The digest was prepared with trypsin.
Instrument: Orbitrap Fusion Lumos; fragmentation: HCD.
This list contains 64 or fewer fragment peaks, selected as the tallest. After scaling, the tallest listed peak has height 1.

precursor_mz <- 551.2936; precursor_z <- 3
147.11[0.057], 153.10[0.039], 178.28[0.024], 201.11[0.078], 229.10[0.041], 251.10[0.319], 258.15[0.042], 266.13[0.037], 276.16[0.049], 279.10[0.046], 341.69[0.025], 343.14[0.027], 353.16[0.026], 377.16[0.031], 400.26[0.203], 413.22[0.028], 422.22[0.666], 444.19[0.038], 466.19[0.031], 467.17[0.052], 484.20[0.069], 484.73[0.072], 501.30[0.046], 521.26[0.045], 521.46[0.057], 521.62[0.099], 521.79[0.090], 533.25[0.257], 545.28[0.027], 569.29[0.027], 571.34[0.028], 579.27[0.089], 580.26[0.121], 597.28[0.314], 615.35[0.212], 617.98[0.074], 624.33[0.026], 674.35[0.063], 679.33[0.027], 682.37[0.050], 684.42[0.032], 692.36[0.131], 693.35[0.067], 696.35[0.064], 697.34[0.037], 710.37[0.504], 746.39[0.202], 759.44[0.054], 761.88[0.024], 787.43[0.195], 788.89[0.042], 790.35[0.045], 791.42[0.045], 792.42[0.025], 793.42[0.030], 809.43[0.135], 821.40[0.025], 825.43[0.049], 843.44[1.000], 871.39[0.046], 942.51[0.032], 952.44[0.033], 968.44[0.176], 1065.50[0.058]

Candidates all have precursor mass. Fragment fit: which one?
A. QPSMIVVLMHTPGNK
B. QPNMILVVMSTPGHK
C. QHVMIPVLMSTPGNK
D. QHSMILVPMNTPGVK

QHSMILVPMNTPGVK, listed as D. Matched b and y ion counts: 3 for A, 1 for B, 3 for C and 14 for D.

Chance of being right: 99%
Explained peaks: 147.11 is y1, 400.26 is y4, 501.30 is y5, 615.35 is y6, 746.39 is y7, 843.44 is y8, 422.22 is y8++, 942.51 is y9, 266.13 is b2, 353.16 is b3, 484.20 is b4, 597.28 is b5, 710.37 is b6, 809.43 is b7, 825.43 is y8-H2O, 413.22 is y8-H2O++, 466.19 is b4-H2O, 467.17 is b4-NH3, 579.27 is b5-H2O, 580.26 is b5-NH3, 692.36 is b6-H2O, 791.42 is b7-H2O, 569.29 is a5, 682.37 is a6, 201.11 is int. PM-CO, 229.10 is int. PM, 343.14 is int. PMN, 444.19 is int. PMNT